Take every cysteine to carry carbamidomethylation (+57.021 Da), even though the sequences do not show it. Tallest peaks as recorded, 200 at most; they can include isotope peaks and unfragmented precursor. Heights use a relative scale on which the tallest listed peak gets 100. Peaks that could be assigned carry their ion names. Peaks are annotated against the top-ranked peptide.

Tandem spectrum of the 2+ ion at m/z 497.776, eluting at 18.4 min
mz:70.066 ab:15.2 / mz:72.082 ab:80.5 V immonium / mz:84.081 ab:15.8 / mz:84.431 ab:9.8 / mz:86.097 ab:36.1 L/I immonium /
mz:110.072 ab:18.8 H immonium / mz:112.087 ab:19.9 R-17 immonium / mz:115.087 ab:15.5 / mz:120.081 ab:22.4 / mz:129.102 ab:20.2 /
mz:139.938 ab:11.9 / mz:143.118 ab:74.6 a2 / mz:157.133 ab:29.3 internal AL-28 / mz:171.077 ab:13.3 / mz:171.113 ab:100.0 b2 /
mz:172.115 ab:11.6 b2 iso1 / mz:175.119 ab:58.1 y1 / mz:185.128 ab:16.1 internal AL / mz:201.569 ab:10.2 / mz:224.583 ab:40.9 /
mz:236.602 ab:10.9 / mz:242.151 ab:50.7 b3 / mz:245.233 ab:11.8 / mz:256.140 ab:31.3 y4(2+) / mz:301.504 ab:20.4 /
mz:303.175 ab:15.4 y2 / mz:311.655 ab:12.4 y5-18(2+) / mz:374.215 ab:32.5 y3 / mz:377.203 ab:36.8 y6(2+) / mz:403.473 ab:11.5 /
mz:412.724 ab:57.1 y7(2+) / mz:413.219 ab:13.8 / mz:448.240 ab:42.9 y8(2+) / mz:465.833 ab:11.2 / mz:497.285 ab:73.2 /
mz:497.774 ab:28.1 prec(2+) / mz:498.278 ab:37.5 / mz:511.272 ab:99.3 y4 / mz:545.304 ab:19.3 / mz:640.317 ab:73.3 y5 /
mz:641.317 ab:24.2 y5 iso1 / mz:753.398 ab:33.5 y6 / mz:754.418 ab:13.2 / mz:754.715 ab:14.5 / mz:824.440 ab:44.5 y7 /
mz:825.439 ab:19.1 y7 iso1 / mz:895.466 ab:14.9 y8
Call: VAALEHAQR
P(correct): 99%
Explained intensity: 72%
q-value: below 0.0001
Measured neutral mass: 993.537 Da

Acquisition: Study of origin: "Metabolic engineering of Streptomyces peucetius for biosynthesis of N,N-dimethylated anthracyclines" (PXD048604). The sample was taken from Streptomyces peucetius subsp. caesius. Enzymatic digestion was performed using trypsin. Instrument: Q Exactive HF, HCD.